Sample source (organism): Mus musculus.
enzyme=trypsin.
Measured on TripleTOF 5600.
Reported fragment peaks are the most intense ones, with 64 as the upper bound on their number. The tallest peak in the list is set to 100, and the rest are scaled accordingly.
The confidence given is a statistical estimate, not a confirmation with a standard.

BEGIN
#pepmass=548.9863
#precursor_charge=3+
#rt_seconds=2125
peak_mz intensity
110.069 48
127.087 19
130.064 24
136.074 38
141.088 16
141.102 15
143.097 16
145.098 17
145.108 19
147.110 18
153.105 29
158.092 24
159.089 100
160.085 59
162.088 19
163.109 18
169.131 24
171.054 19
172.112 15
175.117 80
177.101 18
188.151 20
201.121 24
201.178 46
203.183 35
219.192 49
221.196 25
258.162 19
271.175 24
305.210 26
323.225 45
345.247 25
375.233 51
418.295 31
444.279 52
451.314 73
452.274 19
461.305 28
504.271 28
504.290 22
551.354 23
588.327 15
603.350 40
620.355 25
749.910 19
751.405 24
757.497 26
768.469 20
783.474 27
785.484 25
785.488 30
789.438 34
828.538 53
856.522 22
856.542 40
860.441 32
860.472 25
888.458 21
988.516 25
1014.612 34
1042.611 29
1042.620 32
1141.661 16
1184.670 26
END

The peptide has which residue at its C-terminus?
Arginine (R)

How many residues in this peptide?
Residues: 11.

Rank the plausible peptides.
[+304.2054]-RPVQAWVESLR
Match probability: 99%
Other possibilities: none in contention

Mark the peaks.
158.092: y1-17, 159.089: W immonium, 175.117: y1, 271.175: y2-17, 305.210: intact tag, 375.233: y3, 461.305: b1, 504.271: y4, 603.350: y5, 757.497: a4, 768.469: b4-17, 785.488: b4, 789.438: y6, 856.522: b5, 860.472: y7, 988.516: y8, 1014.612: a6, 1042.611: b6, 1141.661: b7

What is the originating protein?
Large ribosomal subunit protein uL4m (Mrpl4, Q9DCU6), residues 60 to 70.